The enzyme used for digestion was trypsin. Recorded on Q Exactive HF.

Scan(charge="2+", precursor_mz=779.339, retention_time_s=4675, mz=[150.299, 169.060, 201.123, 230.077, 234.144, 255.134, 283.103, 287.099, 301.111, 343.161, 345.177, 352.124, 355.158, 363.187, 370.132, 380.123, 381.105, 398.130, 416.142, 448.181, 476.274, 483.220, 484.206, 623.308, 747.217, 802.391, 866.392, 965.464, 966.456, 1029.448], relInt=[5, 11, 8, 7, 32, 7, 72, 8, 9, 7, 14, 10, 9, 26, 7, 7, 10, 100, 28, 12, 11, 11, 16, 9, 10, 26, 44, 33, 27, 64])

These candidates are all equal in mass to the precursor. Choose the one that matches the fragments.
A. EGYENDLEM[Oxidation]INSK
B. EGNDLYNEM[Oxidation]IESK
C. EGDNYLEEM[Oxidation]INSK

EGNDLYNEM[Oxidation]IESK, listed as B. Counting the matched b and y ions gives 2 for A, 8 for B and 3 for C.

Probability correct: 99%
Annotation: {"234.144": "y_2", "363.187": "y_3", "476.274": "y_4", "623.308": "y_5", "866.392": "y_7", "1029.448": "y_8", "301.111": "b_3", "416.142": "b_4", "345.177": "y_3-H2O", "802.391": "y_7-CH4SO", "169.060": "b_2-H2O", "283.103": "b_3-H2O", "398.130": "b_4-H2O", "230.077": "int(ND)", "287.099": "int(GND)", "343.161": "int(NDL)"}